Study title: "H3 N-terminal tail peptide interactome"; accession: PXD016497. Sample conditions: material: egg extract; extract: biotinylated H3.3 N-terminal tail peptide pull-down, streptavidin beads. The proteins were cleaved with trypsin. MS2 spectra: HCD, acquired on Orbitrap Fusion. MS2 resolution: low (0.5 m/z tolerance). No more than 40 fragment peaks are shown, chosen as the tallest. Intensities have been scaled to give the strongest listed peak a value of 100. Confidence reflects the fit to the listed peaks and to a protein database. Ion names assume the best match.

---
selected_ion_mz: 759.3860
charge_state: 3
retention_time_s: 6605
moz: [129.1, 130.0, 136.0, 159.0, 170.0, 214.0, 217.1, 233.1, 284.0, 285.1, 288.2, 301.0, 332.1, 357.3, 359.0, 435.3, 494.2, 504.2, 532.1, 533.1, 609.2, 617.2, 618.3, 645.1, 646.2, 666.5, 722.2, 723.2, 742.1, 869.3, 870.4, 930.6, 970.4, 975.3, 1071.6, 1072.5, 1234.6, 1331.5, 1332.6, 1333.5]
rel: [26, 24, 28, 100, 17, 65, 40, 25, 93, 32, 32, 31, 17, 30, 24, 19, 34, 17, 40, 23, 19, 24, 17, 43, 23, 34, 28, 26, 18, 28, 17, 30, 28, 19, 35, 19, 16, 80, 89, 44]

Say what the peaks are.
ion	m/z
imm(W)	159.0
b2-17	284.0
y11	1331.5
y9	1071.6
y4	494.2
y11^2	666.5
b2	301.0
y3	357.3
imm(Y)	136.0
y7	869.3
y6	722.2
y8	970.4
y1-18	129.1
y5	609.2
y9 iso1	1072.5
y7^2	435.3
y7 iso1	870.4
y10	1234.6

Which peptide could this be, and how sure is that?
{"WNPFSEALPYTTFIDHPLK": 0.99}

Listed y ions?
y3, y4, y5, y6, y7, y8, y9, y10 and y11.

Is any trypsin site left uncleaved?
Missed sites: 0.